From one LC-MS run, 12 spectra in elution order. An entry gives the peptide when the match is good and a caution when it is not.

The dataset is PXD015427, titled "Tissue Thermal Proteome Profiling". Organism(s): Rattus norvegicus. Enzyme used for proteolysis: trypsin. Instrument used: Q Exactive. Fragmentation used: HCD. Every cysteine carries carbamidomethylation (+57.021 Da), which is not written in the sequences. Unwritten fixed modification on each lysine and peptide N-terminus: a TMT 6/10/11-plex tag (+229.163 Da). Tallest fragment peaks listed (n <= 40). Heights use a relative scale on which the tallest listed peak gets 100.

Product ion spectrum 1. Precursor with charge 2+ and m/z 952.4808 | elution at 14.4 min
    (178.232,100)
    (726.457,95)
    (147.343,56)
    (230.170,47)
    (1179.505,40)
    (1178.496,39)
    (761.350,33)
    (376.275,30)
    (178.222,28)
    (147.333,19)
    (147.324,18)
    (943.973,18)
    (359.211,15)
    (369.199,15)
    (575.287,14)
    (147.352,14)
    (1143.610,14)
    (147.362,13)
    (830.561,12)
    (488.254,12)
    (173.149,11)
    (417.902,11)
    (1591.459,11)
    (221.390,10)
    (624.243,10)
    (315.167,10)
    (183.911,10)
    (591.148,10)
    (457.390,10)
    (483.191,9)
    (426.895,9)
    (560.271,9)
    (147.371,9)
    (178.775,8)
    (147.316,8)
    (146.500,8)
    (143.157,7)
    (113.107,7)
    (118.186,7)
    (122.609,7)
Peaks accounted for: 376.275 y1 | 726.457 y4 | 1143.610 y9 | 359.211 b1 | 488.254 b2 | 575.287 b3 | 761.350 b5 | 1178.496 b10 | 943.973 parent-17^2 | 230.170 cleaved tag | 1179.505 b10+i
Top hit: EESADSSGADHGRK
Confidence in the match: 90%
Modifications: only the fixed ones | Calculated monoisotopic mass: 1902.9437 Da | Backbone bonds with an ion: 6 of 13

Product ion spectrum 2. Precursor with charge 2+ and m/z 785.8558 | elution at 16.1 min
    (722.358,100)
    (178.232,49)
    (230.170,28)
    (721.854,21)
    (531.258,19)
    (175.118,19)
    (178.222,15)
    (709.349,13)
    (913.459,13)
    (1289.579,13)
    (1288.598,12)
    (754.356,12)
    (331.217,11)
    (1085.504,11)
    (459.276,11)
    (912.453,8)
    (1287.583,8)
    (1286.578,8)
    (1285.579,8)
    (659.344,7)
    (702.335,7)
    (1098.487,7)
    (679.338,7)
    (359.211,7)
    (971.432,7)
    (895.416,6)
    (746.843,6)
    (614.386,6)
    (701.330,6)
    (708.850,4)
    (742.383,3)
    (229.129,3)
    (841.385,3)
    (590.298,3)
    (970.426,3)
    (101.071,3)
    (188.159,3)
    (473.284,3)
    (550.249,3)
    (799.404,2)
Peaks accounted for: 175.118 y1 | 473.284 y4 | 659.344 y6 | 359.211 b1 | 531.258 b3 | 229.129 y2-17 | 742.383 y7-64 | 701.330 b5-64 | 331.217 a1 | 101.071 immonium Q | 230.170 cleaved tag
Top hit: EGDSM(ox)M(ox)GEQVAR
Confidence in the match: 90%
Modifications: oxidation on M5 and oxidation on M6 | Calculated monoisotopic mass: 1569.6966 Da | Backbone bonds with an ion: 5 of 11

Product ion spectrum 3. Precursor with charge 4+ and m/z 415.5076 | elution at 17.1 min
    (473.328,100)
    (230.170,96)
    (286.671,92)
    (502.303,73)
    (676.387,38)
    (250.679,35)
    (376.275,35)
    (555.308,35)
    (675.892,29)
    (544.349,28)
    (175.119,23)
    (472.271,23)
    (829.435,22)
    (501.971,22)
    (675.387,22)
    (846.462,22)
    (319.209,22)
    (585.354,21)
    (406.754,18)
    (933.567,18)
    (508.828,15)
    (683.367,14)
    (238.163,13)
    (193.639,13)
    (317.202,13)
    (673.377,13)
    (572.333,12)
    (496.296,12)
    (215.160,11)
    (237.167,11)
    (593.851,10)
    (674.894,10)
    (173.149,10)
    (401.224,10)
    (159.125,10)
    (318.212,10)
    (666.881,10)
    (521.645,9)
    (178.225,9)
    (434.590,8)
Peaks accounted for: 376.275 y1 | 473.328 y2 | 237.167 y2^2 | 508.828 y5^2 | 544.349 y6^2 | 193.639 b1^2 | 572.333 b3 | 286.671 b3^2 | 829.435 b6 | 593.851 b7^2 | 555.308 b3-17 | 683.367 b5-17 | 230.170 cleaved tag
Top hit: RADAGEKPK
Confidence in the match: 99%
Modifications: only the fixed ones | Calculated monoisotopic mass: 1658.0084 Da | Backbone bonds with an ion: 6 of 8

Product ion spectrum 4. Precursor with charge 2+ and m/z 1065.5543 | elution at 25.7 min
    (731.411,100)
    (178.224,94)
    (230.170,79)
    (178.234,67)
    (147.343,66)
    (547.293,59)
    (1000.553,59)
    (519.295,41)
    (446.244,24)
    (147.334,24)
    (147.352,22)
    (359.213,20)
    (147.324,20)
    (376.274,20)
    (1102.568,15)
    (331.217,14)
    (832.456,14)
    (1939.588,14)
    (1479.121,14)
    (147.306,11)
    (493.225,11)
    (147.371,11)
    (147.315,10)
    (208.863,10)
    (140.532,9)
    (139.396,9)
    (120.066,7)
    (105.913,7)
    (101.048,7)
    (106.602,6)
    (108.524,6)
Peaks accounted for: 376.274 y1 | 731.411 y4 | 832.456 y5 | 1000.553 y7 | 359.213 b1 | 446.244 b2 | 547.293 b3 | 331.217 a1 | 519.295 a3 | 230.170 cleaved tag
Top hit: ESTPGTAEGAPATPEEK
Confidence in the match: 90%
Modifications: only the fixed ones | Calculated monoisotopic mass: 2129.0894 Da | Backbone bonds with an ion: 7 of 16

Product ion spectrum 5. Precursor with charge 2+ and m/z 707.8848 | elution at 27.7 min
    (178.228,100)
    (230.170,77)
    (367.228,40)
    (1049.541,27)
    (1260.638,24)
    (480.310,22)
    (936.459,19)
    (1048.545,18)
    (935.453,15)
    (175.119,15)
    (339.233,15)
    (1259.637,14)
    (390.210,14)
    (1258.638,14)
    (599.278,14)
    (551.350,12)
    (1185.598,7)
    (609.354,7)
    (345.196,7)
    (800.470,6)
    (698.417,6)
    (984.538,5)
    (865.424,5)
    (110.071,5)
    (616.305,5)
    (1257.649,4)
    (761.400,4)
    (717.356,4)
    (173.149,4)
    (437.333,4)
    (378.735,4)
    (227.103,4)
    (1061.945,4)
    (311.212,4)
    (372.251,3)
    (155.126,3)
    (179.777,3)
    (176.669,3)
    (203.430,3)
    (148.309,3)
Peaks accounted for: 175.119 y1 | 390.210 y3 | 616.305 y5 | 717.356 y6 | 935.453 y8 | 1048.545 y9 | 367.228 b1 | 480.310 b2 | 551.350 b3 | 698.417 b4 | 599.278 y5-17 | 339.233 a1 | 110.071 immonium H | 230.170 cleaved tag
Top hit: HIAFTPESQR
Confidence in the match: 99%
Modifications: only the fixed ones | Calculated monoisotopic mass: 1413.7568 Da | Backbone bonds with an ion: 7 of 9

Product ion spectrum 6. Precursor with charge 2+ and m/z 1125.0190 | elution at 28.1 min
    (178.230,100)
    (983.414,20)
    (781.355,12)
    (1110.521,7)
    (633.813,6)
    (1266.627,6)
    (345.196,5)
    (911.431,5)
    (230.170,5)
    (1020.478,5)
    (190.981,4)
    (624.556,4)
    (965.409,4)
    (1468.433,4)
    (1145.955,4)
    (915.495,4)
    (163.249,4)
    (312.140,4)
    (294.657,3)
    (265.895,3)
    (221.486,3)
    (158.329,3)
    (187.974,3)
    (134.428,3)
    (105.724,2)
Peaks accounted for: 1266.627 y10 | 633.813 y10^2 | 345.196 b1 | 781.355 b5 | 983.414 b7 | 965.409 b7-18 | 230.170 cleaved tag
Top hit: DSAYDSDPEYSSFQRPR
Confidence in the match: 60%
Competing matches: something unlisted [40%]

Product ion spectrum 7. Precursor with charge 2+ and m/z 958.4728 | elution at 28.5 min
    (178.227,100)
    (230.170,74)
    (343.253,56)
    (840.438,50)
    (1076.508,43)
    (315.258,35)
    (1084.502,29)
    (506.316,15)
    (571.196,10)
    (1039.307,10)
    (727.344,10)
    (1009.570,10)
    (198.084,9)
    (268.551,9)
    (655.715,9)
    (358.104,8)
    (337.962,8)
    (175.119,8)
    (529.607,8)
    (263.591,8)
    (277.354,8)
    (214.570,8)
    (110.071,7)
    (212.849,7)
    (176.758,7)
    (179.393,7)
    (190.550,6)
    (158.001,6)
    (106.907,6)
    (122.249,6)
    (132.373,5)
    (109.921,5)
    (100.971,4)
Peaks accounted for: 175.119 y1 | 727.344 y6 | 840.438 y7 | 1084.502 y9 | 343.253 b1 | 506.316 b2 | 1076.508 b7 | 315.258 a1 | 571.196 int(PNDED) | 110.071 immonium H | 230.170 cleaved tag
Top hit: LYPNDEDIHTANER
Confidence in the match: 90%
Modifications: only the fixed ones | Calculated monoisotopic mass: 1914.9275 Da | Backbone bonds with an ion: 6 of 13

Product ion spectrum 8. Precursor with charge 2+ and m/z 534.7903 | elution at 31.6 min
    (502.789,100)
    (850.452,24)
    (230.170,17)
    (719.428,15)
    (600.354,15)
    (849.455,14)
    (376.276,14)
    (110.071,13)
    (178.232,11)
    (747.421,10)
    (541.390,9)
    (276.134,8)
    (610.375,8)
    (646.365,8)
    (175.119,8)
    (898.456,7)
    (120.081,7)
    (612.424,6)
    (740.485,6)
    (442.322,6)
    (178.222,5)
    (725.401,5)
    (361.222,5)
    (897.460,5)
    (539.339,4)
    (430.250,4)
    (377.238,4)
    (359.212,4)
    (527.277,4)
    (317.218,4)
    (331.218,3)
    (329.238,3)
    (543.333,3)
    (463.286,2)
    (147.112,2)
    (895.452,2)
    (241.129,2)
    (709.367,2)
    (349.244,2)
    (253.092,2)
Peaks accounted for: 175.119 y1 | 359.212 b1 | 430.250 b2 | 543.333 b3 | 600.354 b4 | 747.421 b5 | 646.365 y6-64 | 331.218 a1 | 719.428 a5 | 502.789 parent-64^2 | 120.081 immonium F | 230.170 cleaved tag
Top hit: EALGFM(ox)R
Confidence in the match: 90%
Modifications: oxidation on M6 | Calculated monoisotopic mass: 1067.5637 Da | Backbone bonds with an ion: 6 of 6

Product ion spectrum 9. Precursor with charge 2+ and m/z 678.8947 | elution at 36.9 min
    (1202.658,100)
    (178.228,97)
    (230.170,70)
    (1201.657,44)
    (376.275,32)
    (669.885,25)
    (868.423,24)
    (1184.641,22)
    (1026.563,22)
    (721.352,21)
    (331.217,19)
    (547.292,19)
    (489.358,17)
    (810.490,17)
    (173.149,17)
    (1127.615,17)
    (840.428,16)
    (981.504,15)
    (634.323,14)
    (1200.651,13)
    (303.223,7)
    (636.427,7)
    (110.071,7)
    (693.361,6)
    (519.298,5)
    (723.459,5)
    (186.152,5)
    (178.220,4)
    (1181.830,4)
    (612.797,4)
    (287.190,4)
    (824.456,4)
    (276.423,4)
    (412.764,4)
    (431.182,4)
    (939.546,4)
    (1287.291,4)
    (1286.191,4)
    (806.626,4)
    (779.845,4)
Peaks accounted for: 376.275 y1 | 489.358 y2 | 636.427 y3 | 723.459 y4 | 810.490 y5 | 1026.563 y7 | 331.217 b1 | 547.292 b3 | 634.323 b4 | 721.352 b5 | 868.423 b6 | 981.504 b7 | 303.223 a1 | 519.298 a3 | 693.361 a5 | 840.428 a6 | 669.885 parent-18^2 | 230.170 cleaved tag
Top hit: TSESSFLK
Confidence in the match: 99%
Modifications: only the fixed ones | Calculated monoisotopic mass: 1355.7702 Da | Backbone bonds with an ion: 6 of 7

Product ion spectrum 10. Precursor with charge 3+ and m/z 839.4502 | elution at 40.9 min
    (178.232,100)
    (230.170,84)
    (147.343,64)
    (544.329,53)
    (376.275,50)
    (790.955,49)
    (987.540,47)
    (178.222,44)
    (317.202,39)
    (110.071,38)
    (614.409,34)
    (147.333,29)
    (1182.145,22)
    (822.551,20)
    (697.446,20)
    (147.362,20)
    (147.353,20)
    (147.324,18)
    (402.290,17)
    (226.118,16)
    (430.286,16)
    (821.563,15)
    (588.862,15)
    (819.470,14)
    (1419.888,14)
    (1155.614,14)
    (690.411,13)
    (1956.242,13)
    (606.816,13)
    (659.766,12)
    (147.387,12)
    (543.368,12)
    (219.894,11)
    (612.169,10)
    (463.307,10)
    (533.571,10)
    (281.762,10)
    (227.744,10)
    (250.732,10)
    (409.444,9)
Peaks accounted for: 376.275 y1 | 463.307 y2 | 819.470 y5 | 317.202 b1 | 430.286 b2 | 543.368 b3 | 614.409 b4 | 606.816 b9^2 | 697.446 b5-64 | 402.290 a2 | 110.071 immonium H | 230.170 cleaved tag
Top hit: SILAM(ox)HAQDPQM(ox)LDQLSK
Confidence in the match: 90%
Modifications: oxidation on M5 and oxidation on M12 | Calculated monoisotopic mass: 2515.3180 Da | Backbone bonds with an ion: 8 of 17

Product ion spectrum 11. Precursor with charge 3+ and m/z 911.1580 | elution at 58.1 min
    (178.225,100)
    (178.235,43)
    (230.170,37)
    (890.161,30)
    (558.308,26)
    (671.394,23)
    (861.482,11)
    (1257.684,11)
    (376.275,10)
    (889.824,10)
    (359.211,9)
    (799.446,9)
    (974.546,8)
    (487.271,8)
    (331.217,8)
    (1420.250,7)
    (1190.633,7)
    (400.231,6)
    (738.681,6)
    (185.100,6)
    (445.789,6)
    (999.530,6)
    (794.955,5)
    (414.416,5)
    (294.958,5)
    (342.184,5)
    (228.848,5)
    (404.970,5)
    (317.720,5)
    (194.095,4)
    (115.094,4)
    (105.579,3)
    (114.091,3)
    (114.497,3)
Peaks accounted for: 376.275 y1 | 331.217 y3^2 | 359.211 b1 | 487.271 b2 | 558.308 b3 | 671.394 b4 | 799.446 b5 | 999.530 b7 | 889.824 parent-64^3 | 230.170 cleaved tag | 890.161 parent-64^3+i
Top hit: EQALQEAM(ox)AQLEQLELERK
Confidence in the match: 90%
Modifications: oxidation on M8 | Calculated monoisotopic mass: 2730.4628 Da | Backbone bonds with an ion: 8 of 18

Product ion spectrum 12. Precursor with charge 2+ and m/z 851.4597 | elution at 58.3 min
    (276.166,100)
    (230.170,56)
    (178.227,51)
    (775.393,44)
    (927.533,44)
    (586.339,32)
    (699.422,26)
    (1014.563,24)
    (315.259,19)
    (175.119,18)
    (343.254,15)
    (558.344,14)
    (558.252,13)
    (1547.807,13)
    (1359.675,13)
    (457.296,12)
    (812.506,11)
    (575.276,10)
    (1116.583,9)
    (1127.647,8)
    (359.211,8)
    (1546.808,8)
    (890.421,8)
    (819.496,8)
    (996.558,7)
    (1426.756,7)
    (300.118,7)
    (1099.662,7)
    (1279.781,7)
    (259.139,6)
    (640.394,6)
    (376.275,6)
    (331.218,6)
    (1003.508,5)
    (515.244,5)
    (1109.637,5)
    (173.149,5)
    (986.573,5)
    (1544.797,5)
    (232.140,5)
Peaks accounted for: 175.119 y1 | 276.166 y2 | 575.276 y5 | 775.393 y7 | 890.421 y8 | 1003.508 y9 | 1116.583 y10 | 1359.675 y12 | 343.254 b1 | 457.296 b2 | 586.339 b3 | 699.422 b4 | 812.506 b5 | 927.533 b6 | 1014.563 b7 | 1127.647 b8 | 1426.756 b11 | 259.139 y2-17 | 558.252 y5-17 | 996.558 b7-18 | 1109.637 b8-18 | 315.259 a1 | 558.344 a3 | 986.573 a7 | 300.118 int(PSD) | 230.170 cleaved tag
Top hit: INELLDSLPSDTR
Confidence in the match: 90%
Modifications: only the fixed ones | Calculated monoisotopic mass: 1700.9148 Da | Backbone bonds with an ion: 10 of 12